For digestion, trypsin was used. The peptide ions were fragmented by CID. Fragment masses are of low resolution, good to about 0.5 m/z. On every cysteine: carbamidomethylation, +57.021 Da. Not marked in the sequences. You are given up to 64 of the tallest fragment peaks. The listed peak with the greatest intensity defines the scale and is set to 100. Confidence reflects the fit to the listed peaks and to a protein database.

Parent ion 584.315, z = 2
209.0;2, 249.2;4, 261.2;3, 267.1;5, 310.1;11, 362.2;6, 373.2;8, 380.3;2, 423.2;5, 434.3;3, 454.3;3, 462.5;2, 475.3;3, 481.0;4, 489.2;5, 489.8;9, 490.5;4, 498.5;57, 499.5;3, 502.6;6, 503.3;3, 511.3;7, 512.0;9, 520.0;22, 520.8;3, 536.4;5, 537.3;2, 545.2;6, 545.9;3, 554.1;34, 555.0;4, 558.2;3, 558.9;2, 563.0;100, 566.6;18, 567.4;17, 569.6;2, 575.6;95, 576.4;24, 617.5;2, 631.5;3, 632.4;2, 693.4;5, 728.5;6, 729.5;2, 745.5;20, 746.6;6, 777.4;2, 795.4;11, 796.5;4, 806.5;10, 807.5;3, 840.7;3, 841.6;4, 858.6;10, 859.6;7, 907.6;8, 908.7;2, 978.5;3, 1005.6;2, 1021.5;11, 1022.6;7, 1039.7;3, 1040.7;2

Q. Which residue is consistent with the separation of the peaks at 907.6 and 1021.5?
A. Gap of 113.9 observed, consistent with residue mass 114.0 for asparagine (N).

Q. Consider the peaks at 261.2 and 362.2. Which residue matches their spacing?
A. Taking the difference yields 101.0, in agreement with threonine (T), residue mass 101.0.

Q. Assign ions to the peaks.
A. 261.2 = y2 +NK; 362.2 = y3 +T; 475.3 = y4 +I; 631.5 = y5 +R; 745.5 = y6 +N; 858.6 = y7 +I; 498.5 = y8 2+ +H; 310.1 = b2 +[+43.0058]-EH; 423.2 = b3 +I; 537.3 = b4 +N; 693.4 = b5 +R; 806.5 = b6 +I; 907.6 = b7 +T; 1021.5 = b8 +N; 728.5 = y6-NH3; 841.6 = y7-NH3; 575.6 = p-H2O 2+; 729.5 = y6-NH3 M+1; 746.6 = y6 M+1; 807.5 = b6 M+1; 859.6 = y7 M+1; 908.7 = b7 M+1; 1022.6 = b8 M+1

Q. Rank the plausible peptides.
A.
  [+43.0058]-EHINRITNK | 90%

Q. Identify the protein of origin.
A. Inositol 2-dehydrogenase/D-chiro-inositol 3-dehydrogenase (iolG, P26935), residues 16 to 24.